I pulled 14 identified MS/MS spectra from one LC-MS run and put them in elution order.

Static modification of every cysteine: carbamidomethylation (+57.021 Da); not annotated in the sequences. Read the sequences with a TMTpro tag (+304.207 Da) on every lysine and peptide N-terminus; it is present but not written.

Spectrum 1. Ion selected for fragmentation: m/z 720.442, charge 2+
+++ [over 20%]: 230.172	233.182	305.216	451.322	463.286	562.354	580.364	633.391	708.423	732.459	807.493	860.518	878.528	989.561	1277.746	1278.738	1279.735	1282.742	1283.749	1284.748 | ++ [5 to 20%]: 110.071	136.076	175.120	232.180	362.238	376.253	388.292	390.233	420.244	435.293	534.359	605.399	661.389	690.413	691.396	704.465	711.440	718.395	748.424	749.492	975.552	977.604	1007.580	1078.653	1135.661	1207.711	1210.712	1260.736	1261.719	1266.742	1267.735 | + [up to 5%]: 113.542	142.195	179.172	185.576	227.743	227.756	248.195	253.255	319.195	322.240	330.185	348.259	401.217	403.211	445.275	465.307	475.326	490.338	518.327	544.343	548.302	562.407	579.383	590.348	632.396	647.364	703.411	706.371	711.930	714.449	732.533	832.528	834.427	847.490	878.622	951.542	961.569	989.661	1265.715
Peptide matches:
1. GTVAVQEK: 99%
From protein: Protein NEDD1 (NEDD1, Q8NHV4); Protein positions: 364-371; Organism: Homo sapiens
Fragment assignments:
305.216 tag ion
362.238 b_1
435.293 a_2
445.275 b_2-18
451.322 y_1
463.286 b_2
534.359 a_3
544.343 b_3-18
562.354 b_3
580.364 y_2
605.399 a_4
633.391 b_4
690.413 y_3-18
691.396 y_3-17
704.465 a_5
708.423 y_3
711.440 prec-18^2+
711.930 prec-17^2+
714.449 b_5-18
732.459 b_5
807.493 y_4
832.528 a_6
860.518 b_6
878.528 y_5
961.569 a_7
977.604 y_6
989.561 b_7
1078.653 y_7

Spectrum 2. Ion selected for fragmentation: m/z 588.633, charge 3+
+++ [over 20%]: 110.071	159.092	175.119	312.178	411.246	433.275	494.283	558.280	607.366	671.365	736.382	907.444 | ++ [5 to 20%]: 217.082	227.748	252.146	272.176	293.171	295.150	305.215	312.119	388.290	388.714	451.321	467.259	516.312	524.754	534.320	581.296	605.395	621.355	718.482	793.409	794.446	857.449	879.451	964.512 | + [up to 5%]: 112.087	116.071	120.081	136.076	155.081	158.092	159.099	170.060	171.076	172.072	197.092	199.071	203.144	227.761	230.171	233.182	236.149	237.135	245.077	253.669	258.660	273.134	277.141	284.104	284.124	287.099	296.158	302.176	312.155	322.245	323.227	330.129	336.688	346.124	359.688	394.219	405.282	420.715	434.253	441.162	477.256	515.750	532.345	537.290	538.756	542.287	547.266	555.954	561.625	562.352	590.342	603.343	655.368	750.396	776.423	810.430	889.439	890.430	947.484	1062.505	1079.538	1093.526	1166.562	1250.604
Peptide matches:
1. QTSDGNWLM[Oxidation]VHR: 99%
From protein: Copine-3 (CPNE3, O75131); Protein positions: 168-179; Organism: Homo sapiens
Fragment assignments:
110.071 imm(H)
112.087 imm(R-17)
158.092 y_1-17
159.092 imm(W)
172.072 int GN
175.119 y_1
237.135 int VH
287.099 int DGN
295.150 y_2-17
305.215 tag ion
312.178 y_2
394.219 y_3-17
405.282 a_1
411.246 y_3
420.715 y_6-17^2+
433.275 b_1
494.283 y_4-64
516.312 b_2-18
534.320 b_2
558.280 y_4
603.343 b_3-18
607.366 y_5-64
621.355 b_3
671.365 y_5
736.382 b_4
793.409 b_5
857.449 y_6
879.451 a_6
889.439 b_6-18
890.430 b_6-17
907.444 b_6
964.512 y_8-64
1079.538 y_9-64
1093.526 b_7

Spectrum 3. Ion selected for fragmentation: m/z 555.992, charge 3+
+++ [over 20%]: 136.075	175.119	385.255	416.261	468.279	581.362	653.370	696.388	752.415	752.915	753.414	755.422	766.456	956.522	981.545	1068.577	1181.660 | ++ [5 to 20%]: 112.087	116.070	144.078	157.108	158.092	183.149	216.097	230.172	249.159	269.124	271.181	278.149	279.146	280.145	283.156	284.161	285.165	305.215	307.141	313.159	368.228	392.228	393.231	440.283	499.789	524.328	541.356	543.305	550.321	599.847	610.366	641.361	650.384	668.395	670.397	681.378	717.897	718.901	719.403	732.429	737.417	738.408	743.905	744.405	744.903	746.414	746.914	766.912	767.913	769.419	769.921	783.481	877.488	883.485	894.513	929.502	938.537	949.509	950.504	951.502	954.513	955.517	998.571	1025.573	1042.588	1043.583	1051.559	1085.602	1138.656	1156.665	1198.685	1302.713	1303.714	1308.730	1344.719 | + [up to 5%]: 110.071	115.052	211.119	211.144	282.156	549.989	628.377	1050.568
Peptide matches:
1. YISSQIERPIR: 99%
From protein: U5 small nuclear ribonucleoprotein 200 kDa helicase (SNRNP200, O75643); Protein positions: 1476-1486; Organism: Homo sapiens
Fragment assignments:
112.087 imm(R-17)
136.075 imm(Y)
157.108 y_1-18
158.092 y_1-17
175.119 y_1
183.149 int PI-28
211.144 int PI
216.097 int SQ
271.181 y_4^2+
305.215 tag ion
368.228 y_3-17
385.255 y_3
440.283 a_1
468.279 b_1
499.789 y_8^2+
524.328 y_4-17
541.356 y_4
543.305 y_9^2+
549.989 prec-18^3+
550.321 prec-18^3+ isotope
581.362 b_2
599.847 y_10^2+
641.361 b_8^2+
650.384 b_3-18
653.370 y_5-17
668.395 b_3
670.397 y_5
681.378 b_9-17^2+
737.417 b_4-18
755.422 b_4
766.456 y_6-17
783.481 y_6
883.485 b_5
894.513 y_7-17
981.545 y_8-17
998.571 y_8
1068.577 y_9-17
1085.602 y_9
1181.660 y_10-17
1198.685 y_10

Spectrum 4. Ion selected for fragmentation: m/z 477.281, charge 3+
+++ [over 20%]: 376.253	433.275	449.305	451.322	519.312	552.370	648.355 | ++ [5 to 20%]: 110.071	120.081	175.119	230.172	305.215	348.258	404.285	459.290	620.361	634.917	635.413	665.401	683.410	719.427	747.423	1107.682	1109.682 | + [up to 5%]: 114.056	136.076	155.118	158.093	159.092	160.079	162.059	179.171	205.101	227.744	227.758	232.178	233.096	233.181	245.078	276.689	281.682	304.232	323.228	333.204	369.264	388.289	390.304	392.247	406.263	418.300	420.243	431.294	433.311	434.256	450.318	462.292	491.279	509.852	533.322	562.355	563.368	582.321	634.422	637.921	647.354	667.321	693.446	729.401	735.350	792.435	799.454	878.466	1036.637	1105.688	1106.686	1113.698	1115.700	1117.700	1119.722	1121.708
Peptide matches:
1. VDEVMTK: 98%
From protein: Probable tRNA(His) guanylyltransferase (THG1L, Q9NWX6); Protein positions: 246-252; Organism: Homo sapiens
Fragment assignments:
276.689 y_2^2+
305.215 tag ion
333.204 y_3-18^2+
404.285 b_1
433.311 y_1-18
451.322 y_1
519.312 b_2
552.370 y_2
620.361 a_3
648.355 b_3
665.401 y_3-18
683.410 y_3
719.427 a_4
747.423 b_4
878.466 b_5

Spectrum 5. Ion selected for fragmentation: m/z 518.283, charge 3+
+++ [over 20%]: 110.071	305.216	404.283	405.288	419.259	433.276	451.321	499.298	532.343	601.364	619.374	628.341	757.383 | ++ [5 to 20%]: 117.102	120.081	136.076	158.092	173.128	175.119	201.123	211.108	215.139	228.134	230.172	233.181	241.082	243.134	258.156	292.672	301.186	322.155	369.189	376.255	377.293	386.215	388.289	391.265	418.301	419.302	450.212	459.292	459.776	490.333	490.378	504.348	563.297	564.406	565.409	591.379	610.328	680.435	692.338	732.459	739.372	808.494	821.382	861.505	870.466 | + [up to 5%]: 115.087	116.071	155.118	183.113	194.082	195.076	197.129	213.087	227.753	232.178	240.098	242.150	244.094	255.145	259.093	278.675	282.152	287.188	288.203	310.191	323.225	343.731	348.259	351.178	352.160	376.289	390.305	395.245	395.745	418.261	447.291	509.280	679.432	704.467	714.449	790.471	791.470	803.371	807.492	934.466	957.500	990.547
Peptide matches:
1. NLSLEELQM[Oxidation]R: 99%
From protein: Serine/threonine-protein kinase 3 (STK3, Q13188); Protein positions: 442-451; Organism: Homo sapiens
Fragment assignments:
158.092 y_1-17
175.119 y_1
258.156 y_2-64
282.152 y_4^2+
305.216 tag ion
322.155 y_2
386.215 y_3-64
391.265 a_1
419.259 b_1
450.212 y_3
499.298 y_4-64
504.348 a_2
532.343 b_2
563.297 y_4
591.379 a_3
601.364 b_3-18
619.374 b_3
628.341 y_5-64
692.338 y_5
704.467 a_4
714.449 b_4-18
732.459 b_4
757.383 y_6-64
803.371 y_6-18
821.382 y_6
861.505 b_5
870.466 y_7-64
934.466 y_7
957.500 y_8-64
990.547 b_6

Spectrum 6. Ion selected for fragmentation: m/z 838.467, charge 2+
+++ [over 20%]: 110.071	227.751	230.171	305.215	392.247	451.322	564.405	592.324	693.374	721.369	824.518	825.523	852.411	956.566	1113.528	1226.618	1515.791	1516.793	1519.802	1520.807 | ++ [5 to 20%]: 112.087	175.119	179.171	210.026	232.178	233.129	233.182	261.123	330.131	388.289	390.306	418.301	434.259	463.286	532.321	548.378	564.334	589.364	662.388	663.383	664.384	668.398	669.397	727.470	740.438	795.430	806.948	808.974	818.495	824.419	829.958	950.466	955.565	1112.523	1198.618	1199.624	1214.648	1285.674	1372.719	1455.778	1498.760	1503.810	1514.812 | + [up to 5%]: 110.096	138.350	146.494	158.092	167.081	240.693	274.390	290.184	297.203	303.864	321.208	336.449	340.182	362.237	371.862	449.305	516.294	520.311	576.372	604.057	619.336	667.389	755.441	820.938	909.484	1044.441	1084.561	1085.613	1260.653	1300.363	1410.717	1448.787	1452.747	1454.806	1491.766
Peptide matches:
1. SAEEMPYLK: 99%
From protein: 6-phosphofructo-2-kinase/fructose-2,6-bisphosphatase 3 (PFKFB3, Q16875); Protein positions: 403-411; Organism: Homo sapiens
Fragment assignments:
305.215 tag ion
330.131 int AEE
392.247 b_1
451.322 y_1
463.286 b_2
564.334 a_3
564.405 y_2
592.324 b_3
693.374 a_4
721.369 b_4
727.470 y_3
824.419 a_5
824.518 y_4
829.958 prec-17^2+
852.411 b_5
955.565 y_5
1112.523 b_7

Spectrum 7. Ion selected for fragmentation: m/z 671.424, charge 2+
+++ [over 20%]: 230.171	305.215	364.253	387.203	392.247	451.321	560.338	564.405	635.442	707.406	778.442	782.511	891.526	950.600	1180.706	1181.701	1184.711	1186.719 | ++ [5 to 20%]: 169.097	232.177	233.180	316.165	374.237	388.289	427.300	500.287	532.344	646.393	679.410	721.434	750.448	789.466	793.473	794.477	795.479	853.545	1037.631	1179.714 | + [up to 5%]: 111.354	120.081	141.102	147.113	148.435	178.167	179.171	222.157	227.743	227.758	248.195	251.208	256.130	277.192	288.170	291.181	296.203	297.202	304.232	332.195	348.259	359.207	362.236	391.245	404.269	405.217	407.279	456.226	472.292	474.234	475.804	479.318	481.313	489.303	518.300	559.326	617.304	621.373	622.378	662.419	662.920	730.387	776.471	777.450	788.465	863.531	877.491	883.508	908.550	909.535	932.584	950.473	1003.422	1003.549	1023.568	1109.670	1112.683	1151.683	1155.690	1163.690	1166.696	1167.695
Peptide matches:
1. SPAFALK: 99%
From protein: Targeting protein for Xklp2 (TPX2, Q9ULW0); Protein positions: 486-492; Organism: Homo sapiens
Fragment assignments:
120.081 imm(F)
141.102 int PA-28
169.097 int PA
305.215 tag ion
316.165 int PAF
332.195 int FAL
364.253 a_1
387.203 int PAFA
392.247 b_1
451.321 y_1
475.804 y_6^2+
489.303 b_2
500.287 int PAFAL
532.344 a_3
560.338 b_3
564.405 y_2
635.442 y_3
662.419 prec-18^2+
662.920 prec-18^2+ isotope
679.410 a_4
707.406 b_4
750.448 a_5
778.442 b_5
782.511 y_4
853.545 y_5
863.531 a_6
891.526 b_6
950.600 y_6

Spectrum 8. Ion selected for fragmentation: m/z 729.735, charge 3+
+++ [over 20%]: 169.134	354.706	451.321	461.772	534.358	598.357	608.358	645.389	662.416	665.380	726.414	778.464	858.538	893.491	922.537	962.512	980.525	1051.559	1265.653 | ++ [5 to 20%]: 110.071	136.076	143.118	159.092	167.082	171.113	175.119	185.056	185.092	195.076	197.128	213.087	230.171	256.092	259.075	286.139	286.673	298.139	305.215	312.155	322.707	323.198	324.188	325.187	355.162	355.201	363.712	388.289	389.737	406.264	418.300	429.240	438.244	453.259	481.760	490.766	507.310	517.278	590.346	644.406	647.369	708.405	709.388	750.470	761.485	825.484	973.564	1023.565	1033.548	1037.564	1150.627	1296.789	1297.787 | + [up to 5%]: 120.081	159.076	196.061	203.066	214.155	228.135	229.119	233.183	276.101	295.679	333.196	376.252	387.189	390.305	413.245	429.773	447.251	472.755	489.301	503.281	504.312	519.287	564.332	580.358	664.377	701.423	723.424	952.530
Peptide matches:
1. TTTGLDSAVDPVQM[Oxidation]K: 99%
From protein: ATP-dependent zinc metalloprotease YME1L1 (YME1L1, Q96TA2); Protein positions: 320-334; Organism: Homo sapiens
Fragment assignments:
143.118 int GL-28
159.076 int TG
169.134 int PV-28
171.113 int GL
185.056 int DS-18
185.092 int DP-28
197.128 int PV
203.066 int DS
213.087 int DP
228.135 int VQ
229.119 int LD
276.101 int QM[Oxidation]
286.139 int GLD
305.215 tag ion
312.155 int VDP
325.187 int PVQ
355.201 y_3-17^2+
363.712 y_3^2+
387.189 int TGLD
406.264 b_1
413.245 y_4^2+
429.773 y_5-64^2+
451.321 y_1
453.259 y_5-17^2+
461.772 y_5^2+
489.301 b_2-18
507.310 b_2
519.287 y_6^2+
534.358 y_2-64
580.358 a_3
590.346 b_3-18
598.357 y_2
608.358 b_3
647.369 b_4-18
662.416 y_3-64
665.380 b_4
708.405 y_3-18
709.388 y_3-17
726.414 y_3
750.470 a_5
761.485 y_4-64
778.464 b_5
825.484 y_4
858.538 y_5-64
893.491 b_6
922.537 y_5
952.530 a_7
962.512 b_7-18
973.564 y_6-64
980.525 b_7
1023.565 a_8
1033.548 b_8-18
1037.564 y_6
1051.559 b_8
1150.627 b_9
1265.653 b_10

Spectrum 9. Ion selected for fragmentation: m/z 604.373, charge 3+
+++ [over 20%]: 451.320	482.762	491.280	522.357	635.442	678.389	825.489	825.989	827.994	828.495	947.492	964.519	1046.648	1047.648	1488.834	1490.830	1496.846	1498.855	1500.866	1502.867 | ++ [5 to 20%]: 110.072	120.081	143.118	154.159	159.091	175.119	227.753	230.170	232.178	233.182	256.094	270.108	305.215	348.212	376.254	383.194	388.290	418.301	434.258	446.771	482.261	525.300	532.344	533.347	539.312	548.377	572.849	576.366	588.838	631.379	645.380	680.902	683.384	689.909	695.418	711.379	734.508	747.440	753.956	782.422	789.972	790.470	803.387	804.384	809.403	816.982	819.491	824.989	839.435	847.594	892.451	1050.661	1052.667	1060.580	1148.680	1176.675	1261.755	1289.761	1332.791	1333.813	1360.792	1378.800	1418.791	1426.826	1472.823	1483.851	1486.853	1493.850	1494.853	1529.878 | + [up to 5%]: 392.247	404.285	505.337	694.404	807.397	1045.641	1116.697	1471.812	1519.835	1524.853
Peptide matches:
1. SFRPGDIVLAK: 99%
From protein: Exosome complex component CSL4 (EXOSC1, Q9Y3B2); Protein positions: 121-131; Organism: Homo sapiens
Fragment assignments:
120.081 imm(F)
270.108 int PGD
305.215 tag ion
348.212 b_3^2+
383.194 int PGDI
392.247 b_1
451.320 y_1
482.261 int PGDIV
482.762 b_6^2+
522.357 y_2
539.312 b_2
588.838 b_8^2+
635.442 y_3
645.380 b_9^2+
678.389 b_3-17
680.902 b_10^2+
695.418 b_3
734.508 y_4
847.594 y_5
947.492 b_6-17
964.519 b_6
1060.580 b_7-17
1116.697 y_8
1148.680 a_8
1176.675 b_8
1261.755 a_9
1289.761 b_9
1332.791 a_10
1360.792 b_10

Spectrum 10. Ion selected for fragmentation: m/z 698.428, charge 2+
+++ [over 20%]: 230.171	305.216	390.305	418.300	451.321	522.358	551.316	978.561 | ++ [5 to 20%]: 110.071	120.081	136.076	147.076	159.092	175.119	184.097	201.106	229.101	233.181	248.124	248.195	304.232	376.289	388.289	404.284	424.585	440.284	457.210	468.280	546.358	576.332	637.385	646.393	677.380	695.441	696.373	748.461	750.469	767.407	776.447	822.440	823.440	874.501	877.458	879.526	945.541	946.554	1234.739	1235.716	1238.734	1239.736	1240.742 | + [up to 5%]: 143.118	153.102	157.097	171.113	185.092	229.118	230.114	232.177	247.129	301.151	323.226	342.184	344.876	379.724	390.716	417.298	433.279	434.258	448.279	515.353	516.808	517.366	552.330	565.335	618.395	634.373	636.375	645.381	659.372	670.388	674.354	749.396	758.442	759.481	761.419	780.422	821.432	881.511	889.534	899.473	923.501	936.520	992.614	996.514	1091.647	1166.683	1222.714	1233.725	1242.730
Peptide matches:
1. LPMLDAK: 99%
From protein: Centrosomal protein of 85 kDa-like (CEP85L, Q5SZL2); Protein positions: 597-603; Organism: Homo sapiens
Fragment assignments:
305.216 tag ion
342.184 int PML
390.305 a_1
418.300 b_1
451.321 y_1
457.210 int PMLD
515.353 b_2
522.358 y_2
618.395 a_3
637.385 y_3
646.393 b_3
750.469 y_4
759.481 b_4
874.501 b_5
881.511 y_5
945.541 b_6
978.561 y_6

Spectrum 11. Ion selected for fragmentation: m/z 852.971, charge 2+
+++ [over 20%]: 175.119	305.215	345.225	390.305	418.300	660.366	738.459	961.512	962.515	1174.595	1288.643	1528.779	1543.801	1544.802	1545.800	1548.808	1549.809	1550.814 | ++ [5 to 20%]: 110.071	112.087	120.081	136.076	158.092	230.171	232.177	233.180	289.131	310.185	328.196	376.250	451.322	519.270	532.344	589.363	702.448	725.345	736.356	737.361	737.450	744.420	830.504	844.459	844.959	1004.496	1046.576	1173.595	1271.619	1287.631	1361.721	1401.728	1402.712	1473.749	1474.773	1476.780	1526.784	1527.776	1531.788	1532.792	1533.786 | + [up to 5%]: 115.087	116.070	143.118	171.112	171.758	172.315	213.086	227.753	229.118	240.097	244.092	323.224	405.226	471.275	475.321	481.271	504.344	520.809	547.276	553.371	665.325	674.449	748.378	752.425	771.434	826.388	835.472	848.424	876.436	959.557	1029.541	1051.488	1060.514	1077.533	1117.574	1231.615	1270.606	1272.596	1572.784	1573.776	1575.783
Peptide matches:
1. INPDLTVENVMR: 99%
From protein: Storkhead-box protein 2 (STOX2, Q9P2F5); Protein positions: 318-329; Organism: Homo sapiens
Fragment assignments:
112.087 imm(R-17)
158.092 y_1-17
175.119 y_1
289.131 y_2-17
305.215 tag ion
390.305 a_1
405.226 y_3
418.300 b_1
504.344 a_2
519.270 y_4
532.344 b_2
744.420 b_4
844.459 prec-17^2+
844.959 prec-17^2+ isotope
848.424 y_7
961.512 y_8
1173.595 y_10
1270.606 y_11-17
1287.631 y_11

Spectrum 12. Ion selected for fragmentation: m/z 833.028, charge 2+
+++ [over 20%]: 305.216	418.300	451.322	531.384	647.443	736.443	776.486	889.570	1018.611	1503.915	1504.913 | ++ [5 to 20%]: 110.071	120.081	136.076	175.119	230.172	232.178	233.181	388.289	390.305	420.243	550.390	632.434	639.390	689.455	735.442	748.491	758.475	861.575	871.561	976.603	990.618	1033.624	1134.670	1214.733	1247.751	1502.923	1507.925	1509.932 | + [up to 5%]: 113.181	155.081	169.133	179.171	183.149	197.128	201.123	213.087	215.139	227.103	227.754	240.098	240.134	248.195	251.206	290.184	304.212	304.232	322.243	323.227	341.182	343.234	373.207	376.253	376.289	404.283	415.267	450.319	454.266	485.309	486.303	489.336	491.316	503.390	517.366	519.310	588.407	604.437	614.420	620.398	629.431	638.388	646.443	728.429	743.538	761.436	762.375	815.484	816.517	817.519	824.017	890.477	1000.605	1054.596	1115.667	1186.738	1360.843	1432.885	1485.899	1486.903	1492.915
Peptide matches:
1. LLTGSLEPVK: 99%
From protein: Transcription termination factor 3, mitochondrial (MTERF3, Q96E29); Protein positions: 286-295; Organism: Homo sapiens
Fragment assignments:
169.133 int PV-28
197.128 int PV
201.123 int SL
215.139 int LT
227.103 int EP
305.216 tag ion
390.305 a_1
418.300 b_1
451.322 y_1
503.390 a_2
531.384 b_2
550.390 y_2
604.437 a_3
614.420 b_3-18
629.431 y_3-18
632.434 b_3
647.443 y_3
689.455 b_4
748.491 a_5
758.475 b_5-18
776.486 b_5
824.017 prec-18^2+
861.575 a_6
871.561 b_6-18
889.570 b_6
976.603 y_6
990.618 a_7
1000.605 b_7-18
1018.611 b_7
1033.624 y_7
1115.667 b_8
1134.670 y_8
1186.738 a_9
1214.733 b_9
1247.751 y_9

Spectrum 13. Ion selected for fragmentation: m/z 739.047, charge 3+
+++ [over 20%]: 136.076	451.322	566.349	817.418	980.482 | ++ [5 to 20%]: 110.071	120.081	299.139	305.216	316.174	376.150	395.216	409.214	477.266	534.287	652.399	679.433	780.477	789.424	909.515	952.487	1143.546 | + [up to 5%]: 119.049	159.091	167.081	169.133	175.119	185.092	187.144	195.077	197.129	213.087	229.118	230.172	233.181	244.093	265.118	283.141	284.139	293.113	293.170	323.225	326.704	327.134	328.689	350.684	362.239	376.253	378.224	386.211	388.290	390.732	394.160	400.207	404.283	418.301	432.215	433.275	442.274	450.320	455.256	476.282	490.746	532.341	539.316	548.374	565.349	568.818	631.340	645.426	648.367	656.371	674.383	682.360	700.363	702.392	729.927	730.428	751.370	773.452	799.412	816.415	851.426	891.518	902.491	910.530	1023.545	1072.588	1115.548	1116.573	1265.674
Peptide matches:
1. GDGPWYYYETIDK: 99%
From protein: NADH dehydrogenase [ubiquinone] 1 beta subcomplex subunit 5, mitochondrial (NDUFB5, O43674); Protein positions: 164-176; Organism: Homo sapiens
Fragment assignments:
136.076 imm(Y)
159.091 imm(W)
229.118 int ID
265.118 int YE-28
284.139 int PW
293.113 int YE
299.139 int YY-28
305.216 tag ion
327.134 int YY
362.239 b_1
376.150 int YET-18
394.160 int YET
451.322 y_1
477.266 b_2
534.287 b_3
566.349 y_2
631.340 b_4
679.433 y_3
780.477 y_4
789.424 a_5
799.412 b_5-18
817.418 b_5
891.518 y_5-18
952.487 a_6
980.482 b_6
1072.588 y_6
1115.548 a_7
1143.546 b_7

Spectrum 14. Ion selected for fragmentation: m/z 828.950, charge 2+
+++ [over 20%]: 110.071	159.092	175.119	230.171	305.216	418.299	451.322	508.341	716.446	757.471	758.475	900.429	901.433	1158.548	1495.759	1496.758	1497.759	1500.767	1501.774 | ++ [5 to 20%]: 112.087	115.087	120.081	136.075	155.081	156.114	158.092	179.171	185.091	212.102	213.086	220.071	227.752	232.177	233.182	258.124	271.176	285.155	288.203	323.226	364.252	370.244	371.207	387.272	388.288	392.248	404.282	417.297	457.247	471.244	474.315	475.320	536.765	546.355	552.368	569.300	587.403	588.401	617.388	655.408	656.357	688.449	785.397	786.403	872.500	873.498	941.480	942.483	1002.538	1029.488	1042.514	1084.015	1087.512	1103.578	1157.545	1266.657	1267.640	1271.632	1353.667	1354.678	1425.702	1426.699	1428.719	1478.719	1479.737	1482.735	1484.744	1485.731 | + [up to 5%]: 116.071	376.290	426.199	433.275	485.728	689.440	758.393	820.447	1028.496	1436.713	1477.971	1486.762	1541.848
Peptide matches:
1. SYTEDWAIVIR: 99%
From protein: Dedicator of cytokinesis protein 7 (DOCK7, Q96N67); Protein positions: 119-129; Organism: Homo sapiens
Fragment assignments:
112.087 imm(R-17)
136.075 imm(Y)
158.092 y_1-17
159.092 imm(W)
175.119 y_1
271.176 y_2-17
288.203 y_2
305.216 tag ion
364.252 a_1
370.244 y_3-17
387.272 y_3
392.248 b_1
656.357 b_3
757.471 y_6
785.397 b_4
786.403 b_4 isotope
872.500 y_7
900.429 b_5
901.433 b_5 isotope
1157.545 b_7

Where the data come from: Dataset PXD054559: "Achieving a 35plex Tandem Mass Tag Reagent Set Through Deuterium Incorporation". Sample source (organism): Homo sapiens. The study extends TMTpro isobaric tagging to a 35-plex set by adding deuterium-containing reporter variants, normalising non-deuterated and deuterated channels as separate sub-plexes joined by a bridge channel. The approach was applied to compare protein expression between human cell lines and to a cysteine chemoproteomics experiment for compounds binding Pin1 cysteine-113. Sample conditions: material: cells. The proteins were cleaved with trypsin. Fragmentation technique: HCD.